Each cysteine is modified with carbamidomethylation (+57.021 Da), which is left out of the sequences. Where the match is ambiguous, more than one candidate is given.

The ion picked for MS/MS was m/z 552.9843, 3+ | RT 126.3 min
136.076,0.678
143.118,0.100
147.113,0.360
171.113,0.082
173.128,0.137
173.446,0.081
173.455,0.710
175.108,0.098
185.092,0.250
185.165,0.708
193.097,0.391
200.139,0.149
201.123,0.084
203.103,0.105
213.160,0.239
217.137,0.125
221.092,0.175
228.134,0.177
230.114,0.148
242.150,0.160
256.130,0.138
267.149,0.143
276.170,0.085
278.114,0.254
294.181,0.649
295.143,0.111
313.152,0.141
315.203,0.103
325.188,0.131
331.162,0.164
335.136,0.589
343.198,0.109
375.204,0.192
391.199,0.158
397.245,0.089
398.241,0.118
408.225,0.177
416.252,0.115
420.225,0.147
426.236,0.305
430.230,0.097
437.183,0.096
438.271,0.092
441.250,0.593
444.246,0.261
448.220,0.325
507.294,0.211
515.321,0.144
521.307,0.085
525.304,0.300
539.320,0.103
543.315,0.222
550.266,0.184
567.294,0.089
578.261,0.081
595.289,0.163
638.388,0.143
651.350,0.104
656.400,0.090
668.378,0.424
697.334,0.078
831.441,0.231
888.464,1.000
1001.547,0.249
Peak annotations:
147.113 → y1 +K
294.181 → y2 +F
441.250 → y3 +F
668.378 → y5 +NL
831.441 → y6 +Y
888.464 → y7 +G
1001.547 → y8 +L
213.160 → b2 +IV
543.315 → b6
656.400 → b7 +L
276.170 → y2-18
651.350 → y5-17
397.245 → b4-18
525.304 → b6-18
638.388 → b7-18
185.165 → a2
515.321 → a6
143.118 → int. GL-28
171.113 → int. GL
173.128 → int. VT-28
175.108 → int. TT-28
185.092 → int. TT-18
193.097 → int. GY-28
200.139 → int. NL-28
201.123 → int. VT
203.103 → int. TT
221.092 → int. GY
228.134 → int. NL
230.114 → int. TAG
242.150 → int. AGL
267.149 → int. FF-28
278.114 → int. YN
295.143 → int. FF
331.162 → int. TTAG
335.136 → int. GYN
343.198 → int. TAGL
375.204 → int. NLF
391.199 → int. YNL
448.220 → int. LGYN
136.076 → immonium Y
Best candidate: IVTTAGLLGYNLFFK, 99%
Formula: C81H125N17O20
Precursor mass error: +1.4 ppm
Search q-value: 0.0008

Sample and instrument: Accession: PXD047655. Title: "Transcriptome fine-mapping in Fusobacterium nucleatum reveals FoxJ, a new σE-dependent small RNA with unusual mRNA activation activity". Organism: Fusobacterium nucleatum subsp. nucleatum ATCC 23726. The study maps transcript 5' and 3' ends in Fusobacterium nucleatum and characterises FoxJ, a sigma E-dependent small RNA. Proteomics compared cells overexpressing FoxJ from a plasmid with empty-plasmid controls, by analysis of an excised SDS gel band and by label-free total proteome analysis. The sample: strain: ATCC 23726; material: cells; genome: NZ_CP028109.1. The protease used was trypsin. Fragmentation by HCD; spectra measured on Orbitrap Fusion.